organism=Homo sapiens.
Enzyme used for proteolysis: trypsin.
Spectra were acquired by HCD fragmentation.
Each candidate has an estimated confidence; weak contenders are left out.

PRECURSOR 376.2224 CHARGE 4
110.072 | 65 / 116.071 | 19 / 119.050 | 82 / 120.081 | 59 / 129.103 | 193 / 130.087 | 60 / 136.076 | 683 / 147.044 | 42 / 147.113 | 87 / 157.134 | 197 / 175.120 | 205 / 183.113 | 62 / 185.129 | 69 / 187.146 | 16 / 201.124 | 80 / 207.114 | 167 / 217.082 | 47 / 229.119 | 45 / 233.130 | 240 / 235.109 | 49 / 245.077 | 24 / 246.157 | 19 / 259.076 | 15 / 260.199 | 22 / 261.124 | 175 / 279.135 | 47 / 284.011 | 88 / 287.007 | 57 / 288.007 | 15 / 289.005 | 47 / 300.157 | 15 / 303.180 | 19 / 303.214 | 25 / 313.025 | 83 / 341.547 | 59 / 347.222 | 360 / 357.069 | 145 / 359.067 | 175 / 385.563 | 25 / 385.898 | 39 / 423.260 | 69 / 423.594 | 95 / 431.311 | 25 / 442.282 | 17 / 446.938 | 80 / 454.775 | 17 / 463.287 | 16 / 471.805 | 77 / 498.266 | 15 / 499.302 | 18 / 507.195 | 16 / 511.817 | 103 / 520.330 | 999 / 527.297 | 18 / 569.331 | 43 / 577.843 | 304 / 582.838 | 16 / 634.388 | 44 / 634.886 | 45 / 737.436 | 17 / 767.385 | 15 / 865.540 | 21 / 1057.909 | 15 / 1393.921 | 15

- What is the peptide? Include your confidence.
  YALDPNRQIKKR
Probability: 99%
Competing matches: none found

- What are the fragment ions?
  136.076 (Y immonium); 157.134 (AL-CO internal); 175.120 (y1); 185.129 (AL internal); 201.124 (LD-CO internal); 207.114 (a2); 229.119 (LD internal); 235.109 (b2); 300.157 (ALD internal); 303.214 (y2); 347.222 (y8 3+); 385.563 (y9 3+); 423.260 (y10 3+); 423.594 (y10 3+ isotope); 431.311 (y3); 446.938 (y11 3+); 463.287 (y7-NH3 2+); 471.805 (y7 2+); 511.817 (y8-NH3 2+); 520.330 (y8 2+); 569.331 (y9-NH3 2+); 577.843 (y9 2+); 634.388 (y10 2+); 634.886 (y10 2+ isotope)